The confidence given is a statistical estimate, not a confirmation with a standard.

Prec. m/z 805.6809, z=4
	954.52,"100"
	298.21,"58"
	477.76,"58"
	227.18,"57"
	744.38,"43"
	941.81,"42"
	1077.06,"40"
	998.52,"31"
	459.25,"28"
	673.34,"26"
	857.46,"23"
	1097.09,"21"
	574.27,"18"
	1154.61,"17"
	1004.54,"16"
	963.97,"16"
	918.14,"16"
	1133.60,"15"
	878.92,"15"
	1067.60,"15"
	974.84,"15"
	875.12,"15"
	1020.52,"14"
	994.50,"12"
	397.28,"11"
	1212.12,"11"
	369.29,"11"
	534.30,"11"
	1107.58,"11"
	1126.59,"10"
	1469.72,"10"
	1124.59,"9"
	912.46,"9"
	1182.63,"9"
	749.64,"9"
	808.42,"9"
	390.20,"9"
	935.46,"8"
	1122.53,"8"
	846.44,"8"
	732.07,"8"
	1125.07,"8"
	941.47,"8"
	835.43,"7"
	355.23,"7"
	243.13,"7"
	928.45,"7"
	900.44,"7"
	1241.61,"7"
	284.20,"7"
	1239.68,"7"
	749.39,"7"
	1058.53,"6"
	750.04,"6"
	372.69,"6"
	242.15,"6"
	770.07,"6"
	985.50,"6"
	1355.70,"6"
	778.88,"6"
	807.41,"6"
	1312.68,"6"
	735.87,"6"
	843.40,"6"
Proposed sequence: LLAVAESIDN[Deamidated]GKPVRETTAADLPLAVDHFR (98%)
Modifications: deamidation on N10 | Chemical formula: C142H231N39O46 | Precursor error: +0.3 ppm | Intensity explained: 74% | Source protein: Acetaldehyde dehydrogenase 2 (acoD, P46368) | Organism: Cupriavidus necator | Observed mass: 3218.694 Da | Stretches of unproven order: S7-I8, G11-K12, P13-A20, H28-R30
Fragment annotation: 227.18 (b_2) | 242.15 (internal AVA) | 284.20 (internal LAV) | 298.21 (b_3) | 355.23 (internal LAVA) | 369.29 (a_4) | 372.69 (y_6++) | 397.28 (b_4) | 459.25 (y_3) | 477.76 (y_8++) | 534.30 (y_9++) | 574.27 (y_4) | 673.34 (y_5) | 744.38 (y_6) | 770.07 (y_21+++) | 808.42 (y_22+++) | 857.46 (y_7) | 875.12 (y_24+++) | 918.14 (y_25+++) | 941.81 (y_26+++) | 954.52 (y_8) | 974.84 (y_27+++) | 998.52 (y_28+++) | 1004.54 (y_18++) | 1067.60 (y_9) | 1077.06 (b_21++) | 1097.09 (y_20++) | 1124.59 (b_22-H2O++) | 1133.60 (b_22++) | 1154.61 (y_21++) | 1182.63 (y_10) | 1212.12 (y_22++)

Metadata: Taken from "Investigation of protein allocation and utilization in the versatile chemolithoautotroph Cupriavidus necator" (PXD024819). Organism: Cupriavidus necator H16. Sample details: strain: H16 (DSM 428); genome: GCA_000009285.2; material: whole cells; setting: chemostat steady state; medium: minimal medium, ammonium limitation (fructose carbon source); dilution rate: 0.25 per hour. The digesting enzyme was trypsin. Recorded with HCD fragmentation (instrument: Q Exactive HF).